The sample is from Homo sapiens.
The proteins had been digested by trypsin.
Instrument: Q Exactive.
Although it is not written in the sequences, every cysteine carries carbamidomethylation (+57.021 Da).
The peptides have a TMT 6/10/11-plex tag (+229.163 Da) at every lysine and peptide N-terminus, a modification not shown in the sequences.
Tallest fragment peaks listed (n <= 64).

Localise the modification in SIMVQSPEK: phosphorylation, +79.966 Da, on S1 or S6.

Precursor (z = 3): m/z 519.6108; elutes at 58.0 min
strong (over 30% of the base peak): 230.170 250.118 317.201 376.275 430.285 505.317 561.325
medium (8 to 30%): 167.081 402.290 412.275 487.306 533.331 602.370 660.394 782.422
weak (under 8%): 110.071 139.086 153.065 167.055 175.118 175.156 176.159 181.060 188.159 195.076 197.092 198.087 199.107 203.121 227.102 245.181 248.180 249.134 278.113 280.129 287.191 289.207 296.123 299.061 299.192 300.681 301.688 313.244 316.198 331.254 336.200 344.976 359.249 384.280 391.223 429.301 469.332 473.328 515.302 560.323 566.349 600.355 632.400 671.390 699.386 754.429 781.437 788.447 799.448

The observation of b1 at 317.201, b2 at 430.285 and b3 at 561.325 is consistent with S6 and inconsistent with S1. S6 bears the modification, and the peptide is SIMVQS(+79.97)PEK.

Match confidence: almost certain
Annotated peaks: 376.275 -> y1 | 505.317 -> y2 | 602.370 -> y3 | 301.688 -> y3(2+) | 317.201 -> b1 | 430.285 -> b2 | 561.325 -> b3 | 660.394 -> b4 | 788.447 -> b5 | 359.249 -> y1-17 | 487.306 -> y2-18 | 671.390 -> y4-98 | 336.200 -> y4-98(2+) | 799.448 -> y5-98 | 412.275 -> b2-18 | 289.207 -> a1 | 402.290 -> a2 | 533.331 -> a3 | 632.400 -> a4 | 199.107 -> PE-28 internal | 227.102 -> PE internal | 230.170 -> intact tag